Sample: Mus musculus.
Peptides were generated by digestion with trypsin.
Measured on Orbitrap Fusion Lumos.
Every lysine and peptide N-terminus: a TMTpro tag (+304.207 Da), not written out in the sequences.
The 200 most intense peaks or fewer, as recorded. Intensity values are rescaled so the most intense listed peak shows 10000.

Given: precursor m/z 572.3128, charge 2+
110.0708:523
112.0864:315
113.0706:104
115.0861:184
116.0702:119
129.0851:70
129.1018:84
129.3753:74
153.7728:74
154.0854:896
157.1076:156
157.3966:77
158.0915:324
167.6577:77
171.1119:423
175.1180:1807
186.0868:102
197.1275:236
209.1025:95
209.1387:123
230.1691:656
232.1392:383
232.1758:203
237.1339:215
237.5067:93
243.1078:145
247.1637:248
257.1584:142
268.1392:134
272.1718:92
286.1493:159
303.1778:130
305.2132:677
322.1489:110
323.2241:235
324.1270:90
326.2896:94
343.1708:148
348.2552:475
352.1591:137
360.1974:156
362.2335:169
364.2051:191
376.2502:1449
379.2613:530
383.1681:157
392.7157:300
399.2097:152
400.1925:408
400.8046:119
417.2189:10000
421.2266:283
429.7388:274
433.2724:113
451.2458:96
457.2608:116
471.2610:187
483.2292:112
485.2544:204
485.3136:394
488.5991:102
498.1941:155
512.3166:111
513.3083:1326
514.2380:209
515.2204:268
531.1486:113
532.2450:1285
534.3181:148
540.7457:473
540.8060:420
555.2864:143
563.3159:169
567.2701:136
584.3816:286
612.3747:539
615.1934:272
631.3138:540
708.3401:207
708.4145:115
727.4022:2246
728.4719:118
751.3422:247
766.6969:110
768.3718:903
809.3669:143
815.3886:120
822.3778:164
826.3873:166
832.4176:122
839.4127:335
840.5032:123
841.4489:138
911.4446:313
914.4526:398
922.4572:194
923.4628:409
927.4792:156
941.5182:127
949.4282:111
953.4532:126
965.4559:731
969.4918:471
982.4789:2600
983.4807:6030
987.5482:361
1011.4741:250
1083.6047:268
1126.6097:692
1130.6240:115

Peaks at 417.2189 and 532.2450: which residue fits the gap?
The residue matching the gap of 115.0261 is aspartate (D), residue mass 115.0269.

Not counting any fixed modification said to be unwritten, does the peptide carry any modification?
Nope.

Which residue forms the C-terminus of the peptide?
R, that is, arginine.

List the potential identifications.
AHVDGGQR
Assignment confidence: 0.99
Other candidates: nothing close

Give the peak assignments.
175.1180 y1, 303.1778 y2, 360.1974 y3, 417.2189 y4, 532.2450 y5, 631.3138 y6, 768.3718 y7, 376.2502 b1, 513.3083 b2, 612.3747 b3, 727.4022 b4, 364.2051 b4^2, 392.7157 b5^2, 841.4489 b6, 421.2266 b6^2, 485.2544 b7^2, 157.1076 y1-18, 158.0915 y1-17, 286.1493 y2-17, 343.1708 y3-17, 399.2097 y4-18, 400.1925 y4-17, 514.2380 y5-18, 515.2204 y5-17, 751.3422 y7-17, 348.2552 a1, 485.3136 a2, 584.3816 a3, 186.0868 int GQ, 209.1387 int HV-28, 237.1339 int HV, 243.1078 int GGQ, 352.1591 int HVD, 110.0708 imm. H, 112.0864 imm. R-17, 305.2132 intact tag

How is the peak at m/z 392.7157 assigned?
The identity of the m/z 392.7157 peak is b5^2: the first 5 residues (AHVDG), charge 2+.